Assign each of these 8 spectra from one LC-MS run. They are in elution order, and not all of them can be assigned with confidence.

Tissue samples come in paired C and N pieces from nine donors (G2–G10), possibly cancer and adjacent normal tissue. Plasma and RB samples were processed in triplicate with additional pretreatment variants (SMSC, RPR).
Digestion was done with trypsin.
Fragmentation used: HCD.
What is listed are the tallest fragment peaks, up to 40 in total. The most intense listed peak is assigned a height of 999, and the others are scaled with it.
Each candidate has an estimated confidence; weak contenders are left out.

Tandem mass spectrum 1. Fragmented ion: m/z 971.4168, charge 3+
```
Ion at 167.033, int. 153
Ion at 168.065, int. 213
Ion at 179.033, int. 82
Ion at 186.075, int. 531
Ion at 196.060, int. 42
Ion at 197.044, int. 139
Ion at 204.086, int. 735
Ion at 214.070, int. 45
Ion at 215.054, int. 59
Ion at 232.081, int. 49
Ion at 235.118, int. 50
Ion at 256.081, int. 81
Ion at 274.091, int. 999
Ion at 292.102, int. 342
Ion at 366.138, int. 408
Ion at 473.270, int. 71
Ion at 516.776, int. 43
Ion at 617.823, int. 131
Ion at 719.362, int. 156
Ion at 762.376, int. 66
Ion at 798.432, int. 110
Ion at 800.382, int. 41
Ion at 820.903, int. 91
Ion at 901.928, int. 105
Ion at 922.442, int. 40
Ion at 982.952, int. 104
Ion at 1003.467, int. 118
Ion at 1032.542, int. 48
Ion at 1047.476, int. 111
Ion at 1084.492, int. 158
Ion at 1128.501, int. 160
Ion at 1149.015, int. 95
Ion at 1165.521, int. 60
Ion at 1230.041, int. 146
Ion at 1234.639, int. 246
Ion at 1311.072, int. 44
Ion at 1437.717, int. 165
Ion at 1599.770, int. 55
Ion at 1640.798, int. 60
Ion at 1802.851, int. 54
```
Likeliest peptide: no peptide assigned
Precursor neutral mass: 2911.229 Da

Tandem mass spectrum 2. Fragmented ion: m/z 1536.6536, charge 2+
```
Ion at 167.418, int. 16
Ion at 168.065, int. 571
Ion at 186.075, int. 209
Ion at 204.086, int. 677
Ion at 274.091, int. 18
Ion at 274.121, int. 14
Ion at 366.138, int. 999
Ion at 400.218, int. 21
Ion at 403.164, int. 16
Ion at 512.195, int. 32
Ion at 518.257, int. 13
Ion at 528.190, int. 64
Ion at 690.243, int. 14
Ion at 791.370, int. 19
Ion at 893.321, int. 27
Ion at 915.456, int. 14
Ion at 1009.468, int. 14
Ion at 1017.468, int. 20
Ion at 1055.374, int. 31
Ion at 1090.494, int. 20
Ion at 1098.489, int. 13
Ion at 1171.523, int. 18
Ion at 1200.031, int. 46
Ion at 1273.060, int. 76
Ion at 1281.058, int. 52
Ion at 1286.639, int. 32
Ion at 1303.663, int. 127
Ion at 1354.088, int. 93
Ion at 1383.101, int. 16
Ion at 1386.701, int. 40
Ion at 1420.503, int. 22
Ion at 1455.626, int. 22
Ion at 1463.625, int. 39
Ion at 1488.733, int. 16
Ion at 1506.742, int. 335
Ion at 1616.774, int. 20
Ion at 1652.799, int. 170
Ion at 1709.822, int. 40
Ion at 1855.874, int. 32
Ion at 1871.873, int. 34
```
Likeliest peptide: LTQGIC[+57.0215]LEQNK plus an N-glycan near 1769 Da; its composition is open [highly likely]
Precursor neutral mass: 3071.293 Da
Marked peaks:
```
Ion at 167.418, int. 16 = ?
Ion at 168.065, int. 571 = HexNAc-2H2O
Ion at 186.075, int. 209 = HexNAc-H2O
Ion at 204.086, int. 677 = HexNAc
Ion at 274.091, int. 18 = ?
Ion at 274.121, int. 14 = IC[+57.0215] internal
Ion at 366.138, int. 999 = HexHexNAc
Ion at 400.218, int. 21 = b4
Ion at 403.164, int. 16 = C[+57.0215]LE internal
Ion at 512.195, int. 32 = HexHexNAcFuc
Ion at 518.257, int. 13 = y4
Ion at 528.190, int. 64 = Hex2HexNAc
Ion at 690.243, int. 14 = ?
Ion at 791.370, int. 19 = y6
Ion at 893.321, int. 27 = ?
Ion at 915.456, int. 14 = b8
Ion at 1009.468, int. 14 = ?
Ion at 1017.468, int. 20 = Y4^2
Ion at 1055.374, int. 31 = ?
Ion at 1090.494, int. 20 = ?
Ion at 1098.489, int. 13 = Y5^2
Ion at 1171.523, int. 18 = ?
Ion at 1200.031, int. 46 = ?
Ion at 1273.060, int. 76 = ?
Ion at 1281.058, int. 52 = ?
Ion at 1286.639, int. 32 = ?
Ion at 1303.663, int. 127 = Y0
Ion at 1354.088, int. 93 = ?
Ion at 1383.101, int. 16 = ?
Ion at 1386.701, int. 40 = ?
Ion at 1420.503, int. 22 = ?
Ion at 1455.626, int. 22 = ?
Ion at 1463.625, int. 39 = ?
Ion at 1488.733, int. 16 = ?
Ion at 1506.742, int. 335 = Y1
Ion at 1616.774, int. 20 = ?
Ion at 1652.799, int. 170 = Y1+Fuc
Ion at 1709.822, int. 40 = Y2
Ion at 1855.874, int. 32 = Y2+Fuc
Ion at 1871.873, int. 34 = Y3
```

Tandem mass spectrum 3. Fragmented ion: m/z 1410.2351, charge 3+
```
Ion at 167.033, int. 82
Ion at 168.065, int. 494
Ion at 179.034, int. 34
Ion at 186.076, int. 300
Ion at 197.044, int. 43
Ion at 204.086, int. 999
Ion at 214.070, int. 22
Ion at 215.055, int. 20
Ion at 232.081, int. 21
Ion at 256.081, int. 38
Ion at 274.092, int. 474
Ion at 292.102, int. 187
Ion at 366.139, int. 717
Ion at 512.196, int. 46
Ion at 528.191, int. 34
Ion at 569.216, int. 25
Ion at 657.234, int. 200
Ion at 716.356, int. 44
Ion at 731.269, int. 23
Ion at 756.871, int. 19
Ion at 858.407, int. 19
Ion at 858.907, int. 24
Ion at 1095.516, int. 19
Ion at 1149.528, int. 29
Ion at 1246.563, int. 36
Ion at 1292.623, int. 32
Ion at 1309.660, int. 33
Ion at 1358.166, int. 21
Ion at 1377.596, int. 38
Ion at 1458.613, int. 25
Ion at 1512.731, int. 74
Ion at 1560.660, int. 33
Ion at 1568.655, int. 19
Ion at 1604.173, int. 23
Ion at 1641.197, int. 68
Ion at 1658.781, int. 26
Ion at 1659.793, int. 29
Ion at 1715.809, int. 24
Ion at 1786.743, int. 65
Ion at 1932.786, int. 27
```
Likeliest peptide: not identified
Precursor neutral mass: 4227.683 Da

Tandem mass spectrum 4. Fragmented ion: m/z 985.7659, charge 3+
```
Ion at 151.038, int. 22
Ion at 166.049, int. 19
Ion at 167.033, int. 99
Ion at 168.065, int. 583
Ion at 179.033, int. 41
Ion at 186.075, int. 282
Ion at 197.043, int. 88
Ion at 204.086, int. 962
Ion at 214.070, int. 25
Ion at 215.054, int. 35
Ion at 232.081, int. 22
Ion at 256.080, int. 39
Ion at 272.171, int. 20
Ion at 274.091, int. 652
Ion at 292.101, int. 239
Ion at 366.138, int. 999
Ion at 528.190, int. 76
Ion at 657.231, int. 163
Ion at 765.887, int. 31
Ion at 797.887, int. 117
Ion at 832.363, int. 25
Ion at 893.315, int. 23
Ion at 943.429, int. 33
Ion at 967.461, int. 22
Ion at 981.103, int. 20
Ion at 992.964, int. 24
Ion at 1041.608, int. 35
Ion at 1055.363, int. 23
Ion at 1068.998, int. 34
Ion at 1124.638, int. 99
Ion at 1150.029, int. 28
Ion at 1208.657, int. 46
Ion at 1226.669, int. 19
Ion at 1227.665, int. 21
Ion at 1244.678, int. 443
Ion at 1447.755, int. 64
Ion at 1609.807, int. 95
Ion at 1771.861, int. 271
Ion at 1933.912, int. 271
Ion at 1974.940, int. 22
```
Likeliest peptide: no peptide assigned
Precursor neutral mass: 2954.276 Da

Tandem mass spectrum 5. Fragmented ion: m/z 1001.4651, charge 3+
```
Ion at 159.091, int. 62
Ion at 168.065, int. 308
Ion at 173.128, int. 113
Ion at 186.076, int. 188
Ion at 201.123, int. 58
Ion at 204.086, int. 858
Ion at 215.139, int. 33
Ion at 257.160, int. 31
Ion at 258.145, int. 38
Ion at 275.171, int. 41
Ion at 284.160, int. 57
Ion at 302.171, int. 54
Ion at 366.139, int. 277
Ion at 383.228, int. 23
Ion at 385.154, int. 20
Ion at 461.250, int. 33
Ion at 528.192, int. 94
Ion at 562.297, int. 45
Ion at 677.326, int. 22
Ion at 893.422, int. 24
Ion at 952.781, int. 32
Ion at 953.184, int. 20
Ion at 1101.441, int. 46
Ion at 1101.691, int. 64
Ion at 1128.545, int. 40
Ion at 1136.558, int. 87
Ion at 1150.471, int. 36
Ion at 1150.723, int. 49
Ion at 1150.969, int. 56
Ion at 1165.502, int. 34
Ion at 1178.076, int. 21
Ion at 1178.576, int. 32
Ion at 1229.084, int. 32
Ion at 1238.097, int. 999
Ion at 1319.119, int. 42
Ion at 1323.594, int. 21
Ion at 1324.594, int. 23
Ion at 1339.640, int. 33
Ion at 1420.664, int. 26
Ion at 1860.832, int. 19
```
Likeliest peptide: SITVTLGAHN[+730.2644]ITEEEDTWQK [highly likely]
PTMs: an N-glycan of composition HexNAc2Hex2 on N10; Error: +2.4 ppm; Intensity explained: 87%; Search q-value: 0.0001; Precursor neutral mass: 3001.373 Da
Marked peaks:
```
Ion at 159.091, int. 62 = imm W
Ion at 168.065, int. 308 = HexNAc-2H2O
Ion at 173.128, int. 113 = a2
Ion at 186.076, int. 188 = HexNAc-H2O
Ion at 201.123, int. 58 = b2
Ion at 204.086, int. 858 = HexNAc
Ion at 215.139, int. 33 = IT internal
Ion at 257.160, int. 31 = y2-H2O
Ion at 258.145, int. 38 = y2-NH3
Ion at 275.171, int. 41 = y2
Ion at 284.160, int. 57 = b3-H2O
Ion at 302.171, int. 54 = b3
Ion at 366.139, int. 277 = HexHexNAc
Ion at 383.228, int. 23 = b4-H2O
Ion at 385.154, int. 20 = ?
Ion at 461.250, int. 33 = y3
Ion at 528.192, int. 94 = Hex2HexNAc
Ion at 562.297, int. 45 = y4
Ion at 677.326, int. 22 = y5
Ion at 893.422, int. 24 = Y2^3
Ion at 952.781, int. 32 = ?
Ion at 953.184, int. 20 = ?
Ion at 1101.441, int. 46 = ?
Ion at 1101.691, int. 64 = ?
Ion at 1128.545, int. 40 = ?
Ion at 1136.558, int. 87 = Y0^2
Ion at 1150.471, int. 36 = ?
Ion at 1150.723, int. 49 = ?
Ion at 1150.969, int. 56 = ?
Ion at 1165.502, int. 34 = y9
Ion at 1178.076, int. 21 = ?
Ion at 1178.576, int. 32 = ?
Ion at 1229.084, int. 32 = ?
Ion at 1238.097, int. 999 = Y1^2
Ion at 1319.119, int. 42 = ?
Ion at 1323.594, int. 21 = ?
Ion at 1324.594, int. 23 = ?
Ion at 1339.640, int. 33 = Y2^2
Ion at 1420.664, int. 26 = Y3^2
Ion at 1860.832, int. 19 = ?
```

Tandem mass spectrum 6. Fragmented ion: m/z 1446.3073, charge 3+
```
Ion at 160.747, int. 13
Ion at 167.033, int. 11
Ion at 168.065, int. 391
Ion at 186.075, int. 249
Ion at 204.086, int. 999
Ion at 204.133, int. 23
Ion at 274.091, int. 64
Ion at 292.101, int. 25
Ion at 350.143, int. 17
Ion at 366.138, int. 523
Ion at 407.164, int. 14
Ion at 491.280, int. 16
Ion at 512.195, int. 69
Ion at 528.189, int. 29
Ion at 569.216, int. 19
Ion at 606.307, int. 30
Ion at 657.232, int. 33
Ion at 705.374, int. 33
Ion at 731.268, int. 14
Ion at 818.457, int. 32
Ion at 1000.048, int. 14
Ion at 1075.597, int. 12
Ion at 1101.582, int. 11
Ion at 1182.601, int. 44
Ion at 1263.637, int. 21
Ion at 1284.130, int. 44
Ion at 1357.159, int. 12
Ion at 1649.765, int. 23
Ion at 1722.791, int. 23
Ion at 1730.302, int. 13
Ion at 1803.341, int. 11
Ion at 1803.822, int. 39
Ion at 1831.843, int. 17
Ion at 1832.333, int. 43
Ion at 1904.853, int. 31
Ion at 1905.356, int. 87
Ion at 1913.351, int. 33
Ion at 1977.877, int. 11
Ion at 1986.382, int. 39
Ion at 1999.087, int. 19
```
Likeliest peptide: GLTLQNSQWM[+15.9949]NGTVIVDSTVGK carrying about 1972 Da of N-glycan of unsettled composition, taking the precursor as the M+1 isotope peak [highly likely]
Precursor neutral mass: 4335.900 Da
Marked peaks:
```
Ion at 160.747, int. 13 = ?
Ion at 167.033, int. 11 = ?
Ion at 168.065, int. 391 = HexNAc-2H2O
Ion at 186.075, int. 249 = HexNAc-H2O
Ion at 204.086, int. 999 = HexNAc
Ion at 204.133, int. 23 = y2
Ion at 274.091, int. 64 = ?
Ion at 292.101, int. 25 = ?
Ion at 350.143, int. 17 = ?
Ion at 366.138, int. 523 = HexHexNAc
Ion at 407.164, int. 14 = ?
Ion at 491.280, int. 16 = y5
Ion at 512.195, int. 69 = HexHexNAcFuc
Ion at 528.189, int. 29 = Hex2HexNAc
Ion at 569.216, int. 19 = ?
Ion at 606.307, int. 30 = y6
Ion at 657.232, int. 33 = ?
Ion at 705.374, int. 33 = y7
Ion at 731.268, int. 14 = ?
Ion at 818.457, int. 32 = y8
Ion at 1000.048, int. 14 = ?
Ion at 1075.597, int. 12 = y11
Ion at 1101.582, int. 11 = ?
Ion at 1182.601, int. 44 = Y0^2
Ion at 1263.637, int. 21 = ?
Ion at 1284.130, int. 44 = Y1^2
Ion at 1357.159, int. 12 = Y1+Fuc^2
Ion at 1649.765, int. 23 = ?
Ion at 1722.791, int. 23 = ?
Ion at 1730.302, int. 13 = ?
Ion at 1803.341, int. 11 = ?
Ion at 1803.822, int. 39 = ?
Ion at 1831.843, int. 17 = ?
Ion at 1832.333, int. 43 = ?
Ion at 1904.853, int. 31 = ?
Ion at 1905.356, int. 87 = ?
Ion at 1913.351, int. 33 = ?
Ion at 1977.877, int. 11 = ?
Ion at 1986.382, int. 39 = ?
Ion at 1999.087, int. 19 = ?
```

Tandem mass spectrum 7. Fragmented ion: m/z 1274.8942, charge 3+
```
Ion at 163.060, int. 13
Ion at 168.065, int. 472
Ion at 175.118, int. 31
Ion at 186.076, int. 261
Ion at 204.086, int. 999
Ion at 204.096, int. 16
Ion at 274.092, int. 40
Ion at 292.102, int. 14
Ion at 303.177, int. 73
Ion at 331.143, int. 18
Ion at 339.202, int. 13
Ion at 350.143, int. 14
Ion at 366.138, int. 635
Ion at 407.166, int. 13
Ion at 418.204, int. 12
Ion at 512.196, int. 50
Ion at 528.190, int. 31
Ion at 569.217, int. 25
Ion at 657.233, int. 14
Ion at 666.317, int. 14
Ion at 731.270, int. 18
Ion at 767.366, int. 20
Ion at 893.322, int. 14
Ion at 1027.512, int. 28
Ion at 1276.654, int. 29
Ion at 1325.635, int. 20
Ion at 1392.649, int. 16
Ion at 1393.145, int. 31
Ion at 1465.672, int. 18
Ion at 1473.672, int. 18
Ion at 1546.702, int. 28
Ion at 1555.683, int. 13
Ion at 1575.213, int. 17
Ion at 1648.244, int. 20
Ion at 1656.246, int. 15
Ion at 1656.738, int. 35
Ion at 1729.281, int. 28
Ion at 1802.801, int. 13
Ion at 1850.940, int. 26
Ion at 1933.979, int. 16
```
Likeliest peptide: GLC[+57.0215]VLSVGANLTTFDGAR carrying about 1972 Da of N-glycan of unsettled composition [highly likely]
Precursor neutral mass: 3821.661 Da
Marked peaks:
```
Ion at 163.060, int. 13 = ?
Ion at 168.065, int. 472 = HexNAc-2H2O
Ion at 175.118, int. 31 = y1
Ion at 186.076, int. 261 = HexNAc-H2O
Ion at 204.086, int. 999 = HexNAc
Ion at 204.096, int. 16 = ?
Ion at 274.092, int. 40 = ?
Ion at 292.102, int. 14 = ?
Ion at 303.177, int. 73 = y3
Ion at 331.143, int. 18 = b3
Ion at 339.202, int. 13 = ?
Ion at 350.143, int. 14 = ?
Ion at 366.138, int. 635 = HexHexNAc
Ion at 407.166, int. 13 = ?
Ion at 418.204, int. 12 = y4
Ion at 512.196, int. 50 = HexHexNAcFuc
Ion at 528.190, int. 31 = Hex2HexNAc
Ion at 569.217, int. 25 = ?
Ion at 657.233, int. 14 = ?
Ion at 666.317, int. 14 = y6
Ion at 731.270, int. 18 = ?
Ion at 767.366, int. 20 = y7
Ion at 893.322, int. 14 = ?
Ion at 1027.512, int. 28 = Y1^2
Ion at 1276.654, int. 29 = ?
Ion at 1325.635, int. 20 = ?
Ion at 1392.649, int. 16 = ?
Ion at 1393.145, int. 31 = ?
Ion at 1465.672, int. 18 = ?
Ion at 1473.672, int. 18 = ?
Ion at 1546.702, int. 28 = ?
Ion at 1555.683, int. 13 = ?
Ion at 1575.213, int. 17 = ?
Ion at 1648.244, int. 20 = ?
Ion at 1656.246, int. 15 = ?
Ion at 1656.738, int. 35 = ?
Ion at 1729.281, int. 28 = ?
Ion at 1802.801, int. 13 = ?
Ion at 1850.940, int. 26 = Y0
Ion at 1933.979, int. 16 = ?
```

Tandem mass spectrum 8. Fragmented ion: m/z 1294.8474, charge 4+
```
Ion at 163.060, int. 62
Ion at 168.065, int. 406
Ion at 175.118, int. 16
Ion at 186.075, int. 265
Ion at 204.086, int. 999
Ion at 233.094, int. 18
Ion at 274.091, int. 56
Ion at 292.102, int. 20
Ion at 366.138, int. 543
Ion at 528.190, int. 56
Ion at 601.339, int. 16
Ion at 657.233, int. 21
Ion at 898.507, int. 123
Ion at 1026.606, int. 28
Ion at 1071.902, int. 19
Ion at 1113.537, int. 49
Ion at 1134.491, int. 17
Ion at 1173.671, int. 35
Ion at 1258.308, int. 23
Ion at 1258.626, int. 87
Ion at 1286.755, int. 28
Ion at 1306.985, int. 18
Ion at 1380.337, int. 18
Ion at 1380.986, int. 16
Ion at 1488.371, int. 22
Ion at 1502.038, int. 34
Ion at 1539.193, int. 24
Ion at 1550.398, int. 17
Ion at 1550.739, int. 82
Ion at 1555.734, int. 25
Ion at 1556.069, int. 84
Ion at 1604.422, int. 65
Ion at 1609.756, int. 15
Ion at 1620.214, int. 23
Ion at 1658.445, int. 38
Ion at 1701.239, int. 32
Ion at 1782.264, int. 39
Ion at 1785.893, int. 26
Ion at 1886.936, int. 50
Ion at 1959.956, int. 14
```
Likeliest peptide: none found
Precursor neutral mass: 5175.360 Da